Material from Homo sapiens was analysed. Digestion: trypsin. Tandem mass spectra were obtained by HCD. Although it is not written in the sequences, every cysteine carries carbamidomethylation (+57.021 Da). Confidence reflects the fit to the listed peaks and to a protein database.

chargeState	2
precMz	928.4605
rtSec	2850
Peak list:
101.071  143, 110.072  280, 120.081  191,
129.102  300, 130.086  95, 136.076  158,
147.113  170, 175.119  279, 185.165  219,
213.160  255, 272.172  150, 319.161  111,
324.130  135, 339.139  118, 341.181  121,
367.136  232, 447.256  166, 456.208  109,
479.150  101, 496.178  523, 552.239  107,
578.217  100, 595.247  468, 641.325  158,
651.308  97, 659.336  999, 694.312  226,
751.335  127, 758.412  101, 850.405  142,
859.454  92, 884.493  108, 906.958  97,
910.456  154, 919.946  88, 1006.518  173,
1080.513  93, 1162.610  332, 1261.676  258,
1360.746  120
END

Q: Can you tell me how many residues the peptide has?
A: Peptide length = 17 residues.

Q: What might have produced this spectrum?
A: (+43.01)-EGHEVVGVFTVPDKDGK
Chance of being right: 99%

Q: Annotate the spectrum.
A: y1+ 147.11, y3+ 319.16, y4+ 447.26, y6+ 659.34, y8+ 859.45, y9+ 1006.52, y11+ 1162.61, y12+ 1261.68, y13+ 1360.75, b3+ 367.14, b4+ 496.18, b5+ 595.25, b6+ 694.31, b7+ 751.34, b8+ 850.41, y1-H2O+ 129.10, y1-NH3+ 130.09, y6-H2O+ 641.33, b10-H2O+ 1080.51, a3+ 339.14, parent-NH3++ 919.95, int. GHE 324.13, int. PDK 341.18, int. PDKD 456.21, H immonium 110.07, F immonium 120.08

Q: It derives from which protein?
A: Cytosolic 10-formyltetrahydrofolate dehydrogenase (ALDH1L1, O75891), residues 22 to 38.

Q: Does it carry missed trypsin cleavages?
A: 1, after K14.

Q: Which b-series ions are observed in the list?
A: b3, b4, b5, b6, b7 and b8.

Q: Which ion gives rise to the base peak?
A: The peak at m/z 659.336 comes from y6+, that is, the last 6 residues (PDKDGK), charge 1+.